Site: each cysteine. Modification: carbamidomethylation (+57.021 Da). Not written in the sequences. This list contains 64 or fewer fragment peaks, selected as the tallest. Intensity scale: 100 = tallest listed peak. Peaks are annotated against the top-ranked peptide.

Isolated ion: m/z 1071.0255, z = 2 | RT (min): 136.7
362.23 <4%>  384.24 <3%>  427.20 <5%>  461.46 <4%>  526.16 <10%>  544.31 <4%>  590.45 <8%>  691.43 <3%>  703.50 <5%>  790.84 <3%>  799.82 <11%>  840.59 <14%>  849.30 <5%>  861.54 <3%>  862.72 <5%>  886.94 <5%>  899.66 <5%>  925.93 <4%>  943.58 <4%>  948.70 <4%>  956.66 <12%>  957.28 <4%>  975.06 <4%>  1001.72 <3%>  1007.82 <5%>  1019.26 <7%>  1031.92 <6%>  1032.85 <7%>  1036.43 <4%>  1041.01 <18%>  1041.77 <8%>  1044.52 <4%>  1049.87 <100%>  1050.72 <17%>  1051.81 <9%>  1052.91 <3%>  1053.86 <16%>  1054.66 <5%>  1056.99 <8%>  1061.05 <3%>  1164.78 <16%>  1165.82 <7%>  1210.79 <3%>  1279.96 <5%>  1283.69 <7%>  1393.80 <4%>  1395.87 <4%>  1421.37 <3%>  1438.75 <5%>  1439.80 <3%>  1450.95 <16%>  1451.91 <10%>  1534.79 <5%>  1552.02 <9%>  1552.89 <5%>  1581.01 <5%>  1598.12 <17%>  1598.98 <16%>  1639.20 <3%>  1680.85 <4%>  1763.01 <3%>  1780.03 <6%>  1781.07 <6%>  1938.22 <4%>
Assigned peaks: 362.23 = y4, 461.46 = y5 +V, 590.45 = y6 +E, 703.50 = y7 +I, 840.59 = y8 +H, 1050.72 = y10 +PI, 526.16 = y10^2+, 1164.78 = y11 +N, 1279.96 = y12 +D, 1393.80 = y13 +N, 1450.95 = y14 +G, 1598.12 = y15 +F, 799.82 = y15^2+, 849.30 = y16^2+ +V, 899.66 = y17^2+ +T, 956.66 = y18^2+ +N, 544.31 = b4, 691.43 = b5 +F, 1438.75 = b12, 1552.02 = b13 +I, 1680.85 = b14 +E, 1032.85 = y10-H2O, 1581.01 = y15-NH3, 427.20 = b3-H2O, 1283.69 = b11-H2O, 1534.79 = b13-NH3, 1763.01 = b15-NH3, 1051.81 = y10 isotope, 1165.82 = y11 isotope, 1439.80 = b12 isotope, 1451.91 = y14 isotope, 1552.89 = b13 isotope, 1598.98 = y15 isotope
Possible peptides:
- (carb)-WNTVFGNDNPIHIEVGTGK, highly likely, 85%
- something unlisted, less likely, 15%
Elemental formula: C95H141N27O30
Monoisotopic mass: 2140.0338 Da
Share of listed intensity explained: 50%
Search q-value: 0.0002
Protein: tRNA (guanine-N(7)-)-methyltransferase (trmB, O34522)
Residues: 31-49
Precursor neutral mass: 2140.036 Da
Order not fixed by the main ion series: P10-I11, G16-K19

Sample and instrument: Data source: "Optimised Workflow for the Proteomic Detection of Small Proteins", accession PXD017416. The specimen is from Bacillus subtilis subsp. subtilis str. 168. Recorded for this sample: strain: 168 trp+; material: cells; extract: Lys-C digest; method: LTQ Orbitrap Elite, CID. The fragmentation method was CID. Low-resolution MS/MS; allow 0.5 m/z on fragment masses.